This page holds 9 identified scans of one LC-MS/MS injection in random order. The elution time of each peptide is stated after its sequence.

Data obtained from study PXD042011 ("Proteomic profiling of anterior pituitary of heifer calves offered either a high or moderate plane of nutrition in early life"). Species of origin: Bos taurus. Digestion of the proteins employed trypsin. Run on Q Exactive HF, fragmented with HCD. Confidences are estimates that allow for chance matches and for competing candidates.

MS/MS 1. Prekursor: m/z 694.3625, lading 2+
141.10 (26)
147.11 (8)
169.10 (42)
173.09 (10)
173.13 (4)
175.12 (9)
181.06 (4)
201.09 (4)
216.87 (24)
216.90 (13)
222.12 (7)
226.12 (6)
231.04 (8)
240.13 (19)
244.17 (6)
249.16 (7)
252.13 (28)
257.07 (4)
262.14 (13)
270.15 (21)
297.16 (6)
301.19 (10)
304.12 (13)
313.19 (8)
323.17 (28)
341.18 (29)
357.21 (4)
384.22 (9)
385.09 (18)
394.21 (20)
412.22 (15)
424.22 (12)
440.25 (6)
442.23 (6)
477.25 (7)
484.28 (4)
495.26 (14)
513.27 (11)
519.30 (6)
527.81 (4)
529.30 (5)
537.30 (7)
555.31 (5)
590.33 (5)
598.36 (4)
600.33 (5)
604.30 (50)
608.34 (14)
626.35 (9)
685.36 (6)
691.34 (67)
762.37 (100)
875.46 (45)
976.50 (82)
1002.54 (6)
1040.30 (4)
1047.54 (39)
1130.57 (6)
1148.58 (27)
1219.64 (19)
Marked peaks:
ion	m/z
y1 +R	175.12
y6	604.30
y7 +S	691.34
y8 +A	762.37
y9 +L	875.46
y10 +T	976.50
y11 +A	1047.54
y12 +T	1148.58
y13 +A	1219.64
b2 +AP	169.10
b3 +A	240.13
b4 +T	341.18
b5 +A	412.22
b6 +T	513.27
b7 +L	626.35
b3-H2O	222.12
b4-H2O	323.17
b5-H2O	394.21
b6-H2O	495.26
b7-H2O	608.34
a2	141.10
a4	313.19
a5	384.22
a7	598.36
precursor-H2O++	685.36
int. AT	173.09
int. PAT-H2O	252.13
int. PAT	270.15
int. ATLA	357.21
int. PATAT	442.23
int. PATATL	555.31
Best match: APATATLASPGSTSR [99%]
Elution time: 20.5 minutes

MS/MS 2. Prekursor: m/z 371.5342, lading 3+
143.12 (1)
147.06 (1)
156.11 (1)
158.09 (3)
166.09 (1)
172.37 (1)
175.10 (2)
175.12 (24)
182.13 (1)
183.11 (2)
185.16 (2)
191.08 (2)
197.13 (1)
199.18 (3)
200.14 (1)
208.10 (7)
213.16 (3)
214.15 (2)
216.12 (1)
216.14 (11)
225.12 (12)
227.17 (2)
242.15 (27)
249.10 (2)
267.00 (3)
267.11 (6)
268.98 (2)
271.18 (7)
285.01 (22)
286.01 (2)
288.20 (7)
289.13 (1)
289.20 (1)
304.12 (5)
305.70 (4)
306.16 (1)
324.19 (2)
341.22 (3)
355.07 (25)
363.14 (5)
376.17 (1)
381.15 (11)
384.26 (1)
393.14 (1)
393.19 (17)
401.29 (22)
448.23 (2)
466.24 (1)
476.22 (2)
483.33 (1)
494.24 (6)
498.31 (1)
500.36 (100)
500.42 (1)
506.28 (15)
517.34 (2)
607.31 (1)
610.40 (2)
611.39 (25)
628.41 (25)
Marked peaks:
ion	m/z
y1 +R	175.12
y2 +M	306.16
y3 +S	393.19
y4 +L	506.28
b2 +EH	267.11
b3 +N	381.15
b4 +L	494.24
y1-NH3	158.09
y2-NH3	289.13
y3-NH3	376.17
b2-H2O	249.10
b3-H2O	363.14
b4-H2O	476.22
a4	466.24
int. NLL	341.22
Best match: EHNLLLSMR [99%]
Elution time: 42.6 minutes

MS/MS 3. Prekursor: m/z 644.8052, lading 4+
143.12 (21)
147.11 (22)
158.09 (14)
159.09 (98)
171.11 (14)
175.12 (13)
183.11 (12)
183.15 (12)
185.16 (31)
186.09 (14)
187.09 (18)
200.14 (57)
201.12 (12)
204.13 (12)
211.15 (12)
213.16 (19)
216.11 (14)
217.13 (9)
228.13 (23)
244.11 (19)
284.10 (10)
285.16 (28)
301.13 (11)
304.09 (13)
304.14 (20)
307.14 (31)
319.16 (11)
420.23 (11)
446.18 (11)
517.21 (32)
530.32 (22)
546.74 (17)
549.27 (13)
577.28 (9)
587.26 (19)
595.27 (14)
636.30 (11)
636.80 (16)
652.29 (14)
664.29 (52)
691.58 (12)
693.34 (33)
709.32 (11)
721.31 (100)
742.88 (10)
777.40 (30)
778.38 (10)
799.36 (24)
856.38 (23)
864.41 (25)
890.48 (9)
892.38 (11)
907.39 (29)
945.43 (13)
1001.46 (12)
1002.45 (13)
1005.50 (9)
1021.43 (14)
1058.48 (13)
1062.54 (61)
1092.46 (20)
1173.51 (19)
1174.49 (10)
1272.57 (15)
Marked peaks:
ion	m/z
y1 +K	147.11
y2 +C[+57.0215]	307.14
y3 +L	420.23
y4 +E	549.27
y7 +SVE	864.41
y8 +H	1001.46
y9 +G	1058.48
y10 +D	1173.51
y10++	587.26
y11 +V	1272.57
y11++	636.80
y12++ +I	693.34
y13++ +V	742.88
y14++ +A	778.38
b3 +RC[+57.0215]E	446.18
b4 +A	517.21
b5 +F	664.29
b6 +G	721.31
b7 +W	907.39
b8 +N	1021.43
b9 +A	1092.46
b9++	546.74
b10-NH3	1174.49
int. AV-CO	143.12
int. NA-CO	158.09
int. AV	171.11
int. VI-CO	185.16
int. NA	186.09
int. VI	213.16
int. GW-CO	216.11
int. GW	244.11
int. NAV	285.16
int. WN	301.13
imm(W)	159.09
y8 isotope	1002.45
Best match: RC[+57.0215]EAFGWNAVIVDGHSVEELC[+57.0215]K [99%]
Elution time: 67.7 minutes

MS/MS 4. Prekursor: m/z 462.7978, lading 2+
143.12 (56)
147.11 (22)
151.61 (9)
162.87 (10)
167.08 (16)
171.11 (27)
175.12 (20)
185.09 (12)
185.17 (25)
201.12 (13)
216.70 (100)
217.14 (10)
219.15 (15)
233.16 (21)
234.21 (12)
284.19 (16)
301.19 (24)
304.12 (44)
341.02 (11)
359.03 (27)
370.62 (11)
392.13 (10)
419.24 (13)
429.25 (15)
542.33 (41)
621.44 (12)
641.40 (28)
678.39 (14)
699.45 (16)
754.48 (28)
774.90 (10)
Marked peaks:
ion	m/z
y1 +K	147.11
y3 +GP	301.19
y4 +Q	429.25
y5 +L	542.33
y6 +V	641.40
y7 +L	754.48
b2 +GL	171.11
b3 +L	284.19
a2	143.12
Best match: GLLVLQGPK [99%]
Elution time: 54.2 minutes

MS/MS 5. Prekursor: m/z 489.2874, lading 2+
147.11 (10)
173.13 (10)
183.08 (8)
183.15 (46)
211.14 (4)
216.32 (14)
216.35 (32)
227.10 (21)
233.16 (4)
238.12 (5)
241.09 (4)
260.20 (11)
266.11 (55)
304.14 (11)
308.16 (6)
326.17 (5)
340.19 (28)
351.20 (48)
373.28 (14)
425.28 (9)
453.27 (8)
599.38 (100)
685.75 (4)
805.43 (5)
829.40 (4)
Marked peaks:
ion	m/z
y1 +K	147.11
y2 +L	260.20
y3 +L	373.28
y5 +PE	599.38
b3 +[-17.0265]-QGP	266.11
a3	238.12
int. PI-CO	183.15
int. PI	211.14
int. PE	227.10
int. IPE	340.19
int. IPEL	453.27
Best match: [-17.0265]-QGPIPELLK [99%]
Elution time: 78.9 minutes

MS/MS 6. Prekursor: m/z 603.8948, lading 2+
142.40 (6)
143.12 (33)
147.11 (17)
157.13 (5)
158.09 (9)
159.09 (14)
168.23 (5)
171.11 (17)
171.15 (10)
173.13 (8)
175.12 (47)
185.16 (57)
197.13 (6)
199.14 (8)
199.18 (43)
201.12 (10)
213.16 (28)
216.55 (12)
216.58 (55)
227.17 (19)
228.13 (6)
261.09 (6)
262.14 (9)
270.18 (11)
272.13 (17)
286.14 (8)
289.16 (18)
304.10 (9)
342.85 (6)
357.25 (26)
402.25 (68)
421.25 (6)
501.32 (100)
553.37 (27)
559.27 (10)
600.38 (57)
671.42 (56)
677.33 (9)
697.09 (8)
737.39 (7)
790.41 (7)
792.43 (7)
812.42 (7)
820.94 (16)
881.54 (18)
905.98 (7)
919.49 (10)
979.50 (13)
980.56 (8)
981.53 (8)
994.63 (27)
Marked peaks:
ion	m/z
y1 +K	147.11
y3 +PL	357.25
y5 +PV	553.37
y8 +SLQ	881.54
y9 +L	994.63
b2 +LV	213.16
a2	185.16
Best match: LVLSLQPVPLK [99%]
Likely also present: KSDLDTVALLRPDGSAVAVVLNR [z=4] - y1 175.12, y2 289.16, y3 402.25, y4 501.32, b5 559.27, y5 600.38, y6 671.42
Elution time: 75.9 minutes

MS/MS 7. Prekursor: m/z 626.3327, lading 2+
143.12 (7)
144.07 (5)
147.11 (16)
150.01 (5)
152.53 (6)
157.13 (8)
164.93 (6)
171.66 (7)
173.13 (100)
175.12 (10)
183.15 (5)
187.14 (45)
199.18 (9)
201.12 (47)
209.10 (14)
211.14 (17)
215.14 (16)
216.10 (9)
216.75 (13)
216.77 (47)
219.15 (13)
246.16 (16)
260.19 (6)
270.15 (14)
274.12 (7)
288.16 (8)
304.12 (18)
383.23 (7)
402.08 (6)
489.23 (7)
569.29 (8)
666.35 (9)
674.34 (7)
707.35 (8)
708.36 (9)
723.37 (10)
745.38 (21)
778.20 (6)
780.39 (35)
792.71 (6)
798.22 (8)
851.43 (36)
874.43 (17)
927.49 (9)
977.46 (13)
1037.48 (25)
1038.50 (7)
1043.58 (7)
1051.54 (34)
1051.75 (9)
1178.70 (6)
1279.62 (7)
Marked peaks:
ion	m/z
y1 +K	147.11
y5	569.29
y6 +P	666.35
y7 +G	723.37
y8 +G	780.39
y9 +A	851.43
y11 +SL	1051.54
b2 +TV	201.12
b3 +S	288.16
b3-H2O	270.15
b4-H2O	383.23
a2	173.13
Best match: TVSLAGGPSFTSK [99%]
Elution time: 42.1 minutes

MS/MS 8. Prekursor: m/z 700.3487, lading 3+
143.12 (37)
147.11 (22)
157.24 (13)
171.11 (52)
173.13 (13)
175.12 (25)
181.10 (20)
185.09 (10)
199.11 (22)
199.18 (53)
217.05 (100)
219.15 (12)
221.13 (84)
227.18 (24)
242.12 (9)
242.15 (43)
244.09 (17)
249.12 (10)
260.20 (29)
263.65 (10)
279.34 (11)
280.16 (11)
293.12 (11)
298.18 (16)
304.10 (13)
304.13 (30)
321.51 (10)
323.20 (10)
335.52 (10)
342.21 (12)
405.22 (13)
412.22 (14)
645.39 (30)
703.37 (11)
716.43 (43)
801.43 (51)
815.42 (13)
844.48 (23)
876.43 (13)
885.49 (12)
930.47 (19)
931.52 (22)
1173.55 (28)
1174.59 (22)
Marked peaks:
ion	m/z
y1 +K	147.11
y2 +L	260.20
y6	645.39
y6++	323.20
y7 +A	716.43
y8 +Q	844.48
y9 +S	931.52
y11 +NE	1174.59
b2 +GL	171.11
b3 +A	242.15
b4 +Y	405.22
a2	143.12
Best match: GLAYVEYENESQASQAVLK [99%]
Elution time: 57.5 minutes

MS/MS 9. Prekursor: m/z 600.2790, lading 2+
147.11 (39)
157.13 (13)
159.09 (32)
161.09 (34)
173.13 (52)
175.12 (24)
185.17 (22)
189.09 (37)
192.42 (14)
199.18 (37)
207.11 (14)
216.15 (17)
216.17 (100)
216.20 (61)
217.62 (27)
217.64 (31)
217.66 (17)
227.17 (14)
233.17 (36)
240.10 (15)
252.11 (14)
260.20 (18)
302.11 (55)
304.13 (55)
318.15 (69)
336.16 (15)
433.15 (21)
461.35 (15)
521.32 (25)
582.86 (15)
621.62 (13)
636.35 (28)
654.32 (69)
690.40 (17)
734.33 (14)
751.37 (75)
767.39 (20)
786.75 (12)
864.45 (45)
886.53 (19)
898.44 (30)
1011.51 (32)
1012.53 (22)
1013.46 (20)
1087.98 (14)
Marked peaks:
ion	m/z
y1 +R	175.12
y6	654.32
y7 +I	767.39
y8 +M	898.44
y9 +D	1013.46
b2 +WD	302.11
b3 +M	433.15
imm(W)	159.09
Best match: WDMIYSGATR [99%]
Elution time: 51.5 minutes